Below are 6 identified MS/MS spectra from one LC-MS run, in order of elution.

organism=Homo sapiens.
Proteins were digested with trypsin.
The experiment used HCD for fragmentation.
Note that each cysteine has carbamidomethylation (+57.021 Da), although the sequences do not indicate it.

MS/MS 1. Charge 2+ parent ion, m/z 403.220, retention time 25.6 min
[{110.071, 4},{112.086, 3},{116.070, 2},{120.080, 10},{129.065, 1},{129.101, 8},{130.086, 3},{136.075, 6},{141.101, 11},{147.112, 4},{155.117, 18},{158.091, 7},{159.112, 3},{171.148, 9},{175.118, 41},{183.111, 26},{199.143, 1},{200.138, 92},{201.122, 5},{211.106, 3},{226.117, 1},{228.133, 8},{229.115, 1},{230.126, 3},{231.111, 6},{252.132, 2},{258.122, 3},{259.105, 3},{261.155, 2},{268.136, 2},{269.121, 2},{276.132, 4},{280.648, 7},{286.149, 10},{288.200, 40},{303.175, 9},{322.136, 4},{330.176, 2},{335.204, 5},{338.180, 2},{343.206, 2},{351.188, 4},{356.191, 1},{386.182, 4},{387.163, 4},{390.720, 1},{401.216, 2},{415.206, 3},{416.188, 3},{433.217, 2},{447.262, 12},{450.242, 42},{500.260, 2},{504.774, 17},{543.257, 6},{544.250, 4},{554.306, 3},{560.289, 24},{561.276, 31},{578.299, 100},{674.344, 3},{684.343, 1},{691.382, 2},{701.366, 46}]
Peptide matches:
#1 NIQFQR 90%
Ions assigned:
[{110.071, 4} "?",{112.086, 3} "immonium R-NH3",{116.070, 2} "?",{120.080, 10} "immonium F",{129.065, 1} "?",{129.101, 8} "?",{130.086, 3} "?",{136.075, 6} "?",{141.101, 11} "?",{147.112, 4} "?",{155.117, 18} "?",{158.091, 7} "y1-NH3",{159.112, 3} "?",{171.148, 9} "?",{175.118, 41} "y1",{183.111, 26} "?",{199.143, 1} "?",{200.138, 92} "a2",{201.122, 5} "?",{211.106, 3} "b2-NH3",{226.117, 1} "?",{228.133, 8} "b2",{229.115, 1} "?",{230.126, 3} "?",{231.111, 6} "?",{252.132, 2} "?",{258.122, 3} "?",{259.105, 3} "?",{261.155, 2} "?",{268.136, 2} "?",{269.121, 2} "?",{276.132, 4} "internal-QF",{280.648, 7} "?",{286.149, 10} "y2-NH3",{288.200, 40} "?",{303.175, 9} "y2",{322.136, 4} "?",{330.176, 2} "?",{335.204, 5} "?",{338.180, 2} "b3-H2O",{343.206, 2} "?",{351.188, 4} "?",{356.191, 1} "b3",{386.182, 4} "?",{387.163, 4} "?",{390.720, 1} "?",{401.216, 2} "?",{415.206, 3} "?",{416.188, 3} "?",{433.217, 2} "y3-NH3",{447.262, 12} "?",{450.242, 42} "y3",{500.260, 2} "?",{504.774, 17} "?",{543.257, 6} "?",{544.250, 4} "?",{554.306, 3} "?",{560.289, 24} "y4-H2O",{561.276, 31} "y4-NH3",{578.299, 100} "y4",{674.344, 3} "?",{684.343, 1} "?",{691.382, 2} "y5",{701.366, 46} "?"]

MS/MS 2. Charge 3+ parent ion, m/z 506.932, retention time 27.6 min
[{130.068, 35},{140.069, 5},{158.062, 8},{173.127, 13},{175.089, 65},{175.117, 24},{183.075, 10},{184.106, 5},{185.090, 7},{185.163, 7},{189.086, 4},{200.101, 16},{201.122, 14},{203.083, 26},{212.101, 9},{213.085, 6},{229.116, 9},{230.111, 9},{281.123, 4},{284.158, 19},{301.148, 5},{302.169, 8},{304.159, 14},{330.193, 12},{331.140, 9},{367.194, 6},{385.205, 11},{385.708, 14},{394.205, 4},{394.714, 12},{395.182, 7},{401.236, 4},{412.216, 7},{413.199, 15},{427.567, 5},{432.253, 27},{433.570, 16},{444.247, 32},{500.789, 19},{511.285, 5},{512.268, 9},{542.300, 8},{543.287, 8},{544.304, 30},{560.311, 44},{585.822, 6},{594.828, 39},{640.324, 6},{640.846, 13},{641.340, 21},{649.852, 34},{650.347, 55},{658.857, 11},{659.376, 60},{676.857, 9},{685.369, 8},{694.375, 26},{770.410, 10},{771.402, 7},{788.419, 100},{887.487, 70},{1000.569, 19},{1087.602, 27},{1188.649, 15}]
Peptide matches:
#1 MAQTSLVEVQKER 99%
Ions assigned:
[{130.068, 35} "?",{140.069, 5} "?",{158.062, 8} "?",{173.127, 13} "internal-SL-CO",{175.089, 65} "a2",{175.117, 24} "y1",{183.075, 10} "?",{184.106, 5} "?",{185.090, 7} "?",{185.163, 7} "?",{189.086, 4} "internal-TS",{200.101, 16} "internal-AQ",{201.122, 14} "internal-SL",{203.083, 26} "b2",{212.101, 9} "internal-QT-H2O",{213.085, 6} "?",{229.116, 9} "internal-VE",{230.111, 9} "internal-QT",{281.123, 4} "?",{284.158, 19} "internal-TSL-H2O",{301.148, 5} "internal-AQT",{302.169, 8} "internal-TSL",{304.159, 14} "y2",{330.193, 12} "y5++",{331.140, 9} "b3",{367.194, 6} "?",{385.205, 11} "?",{385.708, 14} "y6-H2O++",{394.205, 4} "?",{394.714, 12} "y6++",{395.182, 7} "?",{401.236, 4} "internal-TSLV",{412.216, 7} "?",{413.199, 15} "?",{427.567, 5} "?",{432.253, 27} "y3",{433.570, 16} "?",{444.247, 32} "y7++",{500.789, 19} "y8++",{511.285, 5} "?",{512.268, 9} "?",{542.300, 8} "y4-H2O",{543.287, 8} "y4-NH3",{544.304, 30} "y9++",{560.311, 44} "y4",{585.822, 6} "y10-H2O++",{594.828, 39} "y10++",{640.324, 6} "?",{640.846, 13} "?",{641.340, 21} "?",{649.852, 34} "y11-H2O++",{650.347, 55} "y11-NH3++",{658.857, 11} "y11++",{659.376, 60} "y5",{676.857, 9} "?",{685.369, 8} "y12-H2O++",{694.375, 26} "y12++",{770.410, 10} "y6-H2O",{771.402, 7} "?",{788.419, 100} "y6",{887.487, 70} "y7",{1000.569, 19} "y8",{1087.602, 27} "y9",{1188.649, 15} "y10"]

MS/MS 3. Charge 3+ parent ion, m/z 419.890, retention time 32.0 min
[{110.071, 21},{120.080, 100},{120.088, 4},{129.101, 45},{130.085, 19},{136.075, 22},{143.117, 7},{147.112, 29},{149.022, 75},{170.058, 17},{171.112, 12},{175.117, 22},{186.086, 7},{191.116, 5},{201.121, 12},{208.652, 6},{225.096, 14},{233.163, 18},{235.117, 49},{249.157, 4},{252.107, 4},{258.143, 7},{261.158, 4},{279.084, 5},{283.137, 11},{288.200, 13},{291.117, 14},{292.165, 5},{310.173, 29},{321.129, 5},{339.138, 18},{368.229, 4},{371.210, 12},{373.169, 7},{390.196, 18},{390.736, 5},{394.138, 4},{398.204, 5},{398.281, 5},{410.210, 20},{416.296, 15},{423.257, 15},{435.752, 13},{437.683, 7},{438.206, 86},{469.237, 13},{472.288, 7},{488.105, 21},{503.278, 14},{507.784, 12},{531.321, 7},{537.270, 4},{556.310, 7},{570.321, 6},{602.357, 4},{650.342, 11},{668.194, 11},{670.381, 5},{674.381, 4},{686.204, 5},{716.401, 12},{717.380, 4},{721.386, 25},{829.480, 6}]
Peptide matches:
#1 HSNVVAFINEK 90%
Ions assigned:
[{110.071, 21} "immonium H",{120.080, 100} "immonium F",{120.088, 4} "?",{129.101, 45} "y1-H2O",{130.085, 19} "y1-NH3",{136.075, 22} "?",{143.117, 7} "?",{147.112, 29} "y1",{149.022, 75} "?",{170.058, 17} "?",{171.112, 12} "?",{175.117, 22} "?",{186.086, 7} "?",{191.116, 5} "?",{201.121, 12} "?",{208.652, 6} "?",{225.096, 14} "b2",{233.163, 18} "?",{235.117, 49} "?",{249.157, 4} "?",{252.107, 4} "?",{258.143, 7} "y2-H2O",{261.158, 4} "?",{279.084, 5} "?",{283.137, 11} "?",{288.200, 13} "?",{291.117, 14} "?",{292.165, 5} "?",{310.173, 29} "?",{321.129, 5} "b3-H2O",{339.138, 18} "b3",{368.229, 4} "?",{371.210, 12} "?",{373.169, 7} "y3-NH3",{390.196, 18} "y3",{390.736, 5} "?",{394.138, 4} "?",{398.204, 5} "?",{398.281, 5} "?",{410.210, 20} "a4",{416.296, 15} "?",{423.257, 15} "?",{435.752, 13} "?",{437.683, 7} "?",{438.206, 86} "b4",{469.237, 13} "?",{472.288, 7} "?",{488.105, 21} "?",{503.278, 14} "y4",{507.784, 12} "?",{531.321, 7} "?",{537.270, 4} "b5",{556.310, 7} "?",{570.321, 6} "?",{602.357, 4} "?",{650.342, 11} "y5",{668.194, 11} "?",{670.381, 5} "?",{674.381, 4} "?",{686.204, 5} "?",{716.401, 12} "?",{717.380, 4} "?",{721.386, 25} "y6",{829.480, 6} "?"]

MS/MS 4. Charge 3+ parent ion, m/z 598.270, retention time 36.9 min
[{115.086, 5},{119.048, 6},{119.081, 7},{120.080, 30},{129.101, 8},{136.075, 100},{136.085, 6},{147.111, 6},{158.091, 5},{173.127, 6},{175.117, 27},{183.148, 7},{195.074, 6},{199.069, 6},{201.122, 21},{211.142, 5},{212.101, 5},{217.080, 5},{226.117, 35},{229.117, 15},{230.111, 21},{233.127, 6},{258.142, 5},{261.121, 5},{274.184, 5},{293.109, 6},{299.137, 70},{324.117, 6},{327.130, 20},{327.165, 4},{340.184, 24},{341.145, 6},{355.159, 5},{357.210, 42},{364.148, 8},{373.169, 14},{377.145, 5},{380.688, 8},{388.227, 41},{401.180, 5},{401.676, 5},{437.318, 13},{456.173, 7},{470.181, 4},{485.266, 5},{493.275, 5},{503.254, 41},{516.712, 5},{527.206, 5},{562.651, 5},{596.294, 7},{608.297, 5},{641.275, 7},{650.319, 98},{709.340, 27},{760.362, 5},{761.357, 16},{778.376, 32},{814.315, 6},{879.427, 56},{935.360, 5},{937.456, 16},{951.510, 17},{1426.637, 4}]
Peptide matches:
#1 YYEAADTVTQFDNVR at M+1 90%
Ions assigned:
[{115.086, 5} "?",{119.048, 6} "?",{119.081, 7} "?",{120.080, 30} "immonium F",{129.101, 8} "?",{136.075, 100} "immonium Y",{136.085, 6} "?",{147.111, 6} "?",{158.091, 5} "y1-NH3",{173.127, 6} "internal-TV-CO",{175.117, 27} "y1",{183.148, 7} "?",{195.074, 6} "?",{199.069, 6} "internal-DT-H2O",{201.122, 21} "internal-TV",{211.142, 5} "?",{212.101, 5} "internal-TQ-H2O",{217.080, 5} "internal-DT",{226.117, 35} "?",{229.117, 15} "?",{230.111, 21} "internal-TQ",{233.127, 6} "?",{258.142, 5} "?",{261.121, 5} "?",{274.184, 5} "y2",{293.109, 6} "internal-YE",{299.137, 70} "a2",{324.117, 6} "?",{327.130, 20} "b2",{327.165, 4} "?",{340.184, 24} "?",{341.145, 6} "?",{355.159, 5} "?",{357.210, 42} "?",{364.148, 8} "internal-YEA",{373.169, 14} "?",{377.145, 5} "?",{380.688, 8} "y6-H2O++",{388.227, 41} "y3",{401.180, 5} "?",{401.676, 5} "?",{437.318, 13} "?",{456.173, 7} "b3",{470.181, 4} "?",{485.266, 5} "?",{493.275, 5} "?",{503.254, 41} "y4",{516.712, 5} "?",{527.206, 5} "b4",{562.651, 5} "?",{596.294, 7} "?",{608.297, 5} "?",{641.275, 7} "?",{650.319, 98} "y5",{709.340, 27} "?",{760.362, 5} "y6-H2O",{761.357, 16} "y6-NH3",{778.376, 32} "y6",{814.315, 6} "b7",{879.427, 56} "y7",{935.360, 5} "?",{937.456, 16} "?",{951.510, 17} "?",{1426.637, 4} "?"]

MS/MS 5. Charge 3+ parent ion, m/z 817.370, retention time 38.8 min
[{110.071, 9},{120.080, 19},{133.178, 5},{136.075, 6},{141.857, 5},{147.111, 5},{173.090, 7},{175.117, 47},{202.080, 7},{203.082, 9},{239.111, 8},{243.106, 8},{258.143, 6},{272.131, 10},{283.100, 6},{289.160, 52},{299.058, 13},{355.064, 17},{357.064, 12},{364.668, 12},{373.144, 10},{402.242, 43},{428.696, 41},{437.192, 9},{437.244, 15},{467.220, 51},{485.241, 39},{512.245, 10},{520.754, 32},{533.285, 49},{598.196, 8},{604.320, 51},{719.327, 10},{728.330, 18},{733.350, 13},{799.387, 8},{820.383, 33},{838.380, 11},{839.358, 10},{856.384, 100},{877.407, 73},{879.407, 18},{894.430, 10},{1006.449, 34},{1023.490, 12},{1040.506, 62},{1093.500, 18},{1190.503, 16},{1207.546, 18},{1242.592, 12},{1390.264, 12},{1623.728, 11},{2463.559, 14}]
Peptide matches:
#1 HTVEFNQLAMANSEGSEAMLNR at M+1 85%
#2 HTVEFNQLAMAN(deam)SEGSEAMLNR 5%
Ions assigned, assuming the first:
[{110.071, 9} "immonium H",{120.080, 19} "immonium F",{133.178, 5} "?",{136.075, 6} "?",{141.857, 5} "?",{147.111, 5} "?",{173.090, 7} "?",{175.117, 47} "y1",{202.080, 7} "internal-NS",{203.082, 9} "internal-AM",{239.111, 8} "b2",{243.106, 8} "internal-NQ",{258.143, 6} "?",{272.131, 10} "y2-NH3",{283.100, 6} "?",{289.160, 52} "y2",{299.058, 13} "?",{355.064, 17} "?",{357.064, 12} "?",{364.668, 12} "b6++",{373.144, 10} "?",{402.242, 43} "y3",{428.696, 41} "b7++",{437.192, 9} "?",{437.244, 15} "?",{467.220, 51} "b4",{485.241, 39} "b8++",{512.245, 10} "b9-NH3++",{520.754, 32} "b9++",{533.285, 49} "y4",{598.196, 8} "?",{604.320, 51} "y5",{719.327, 10} "?",{728.330, 18} "b6",{733.350, 13} "y6",{799.387, 8} "?",{820.383, 33} "y7",{838.380, 11} "b7-H2O",{839.358, 10} "b7-NH3",{856.384, 100} "b7",{877.407, 73} "y8",{879.407, 18} "?",{894.430, 10} "?",{1006.449, 34} "y9",{1023.490, 12} "b9-NH3",{1040.506, 62} "b9",{1093.500, 18} "y10",{1190.503, 16} "y11-NH3",{1207.546, 18} "y11",{1242.592, 12} "b11",{1390.264, 12} "?",{1623.728, 11} "?",{2463.559, 14} "?"]

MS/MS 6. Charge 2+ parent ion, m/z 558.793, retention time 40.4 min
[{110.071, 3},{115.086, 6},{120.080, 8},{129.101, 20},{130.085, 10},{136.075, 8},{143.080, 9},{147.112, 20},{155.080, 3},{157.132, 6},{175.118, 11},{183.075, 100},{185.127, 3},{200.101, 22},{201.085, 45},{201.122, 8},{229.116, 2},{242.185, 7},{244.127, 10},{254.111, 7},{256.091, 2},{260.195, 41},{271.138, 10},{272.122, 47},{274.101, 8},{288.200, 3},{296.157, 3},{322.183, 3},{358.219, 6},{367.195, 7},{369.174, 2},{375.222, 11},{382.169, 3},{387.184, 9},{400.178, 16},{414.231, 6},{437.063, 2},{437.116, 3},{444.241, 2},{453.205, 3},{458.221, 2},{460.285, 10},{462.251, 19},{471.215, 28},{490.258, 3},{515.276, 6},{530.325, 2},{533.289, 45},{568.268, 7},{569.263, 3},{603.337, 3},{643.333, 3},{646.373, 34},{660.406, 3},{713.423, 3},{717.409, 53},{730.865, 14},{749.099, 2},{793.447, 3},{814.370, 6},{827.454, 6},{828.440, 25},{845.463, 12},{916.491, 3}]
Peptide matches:
#1 (ac)-SAAQALASDLK 99%
Ions assigned:
[{110.071, 3} "?",{115.086, 6} "internal-AA-CO",{120.080, 8} "?",{129.101, 20} "y1-H2O",{130.085, 10} "y1-NH3",{136.075, 8} "?",{143.080, 9} "internal-AA",{147.112, 20} "y1",{155.080, 3} "?",{157.132, 6} "internal-AL-CO",{175.118, 11} "?",{183.075, 100} "b2-H2O",{185.127, 3} "internal-AL",{200.101, 22} "internal-AQ",{201.085, 45} "b2",{201.122, 8} "internal-DL-CO",{229.116, 2} "internal-DL",{242.185, 7} "y2-H2O",{244.127, 10} "a3",{254.111, 7} "b3-H2O",{256.091, 2} "internal-ASD-H2O",{260.195, 41} "y2",{271.138, 10} "internal-AAQ",{272.122, 47} "b3",{274.101, 8} "internal-ASD",{288.200, 3} "?",{296.157, 3} "?",{322.183, 3} "?",{358.219, 6} "?",{367.195, 7} "?",{369.174, 2} "?",{375.222, 11} "y3",{382.169, 3} "b4-H2O",{387.184, 9} "internal-LASD",{400.178, 16} "b4",{414.231, 6} "y8-H2O++",{437.063, 2} "?",{437.116, 3} "?",{444.241, 2} "y4-H2O",{453.205, 3} "b5-H2O",{458.221, 2} "?",{460.285, 10} "?",{462.251, 19} "y4",{471.215, 28} "b5",{490.258, 3} "?",{515.276, 6} "y5-H2O",{530.325, 2} "?",{533.289, 45} "y5",{568.268, 7} "?",{569.263, 3} "?",{603.337, 3} "?",{643.333, 3} "?",{646.373, 34} "y6",{660.406, 3} "?",{713.423, 3} "?",{717.409, 53} "y7",{730.865, 14} "?",{749.099, 2} "?",{793.447, 3} "?",{814.370, 6} "?",{827.454, 6} "y8-H2O",{828.440, 25} "y8-NH3",{845.463, 12} "y8",{916.491, 3} "?"]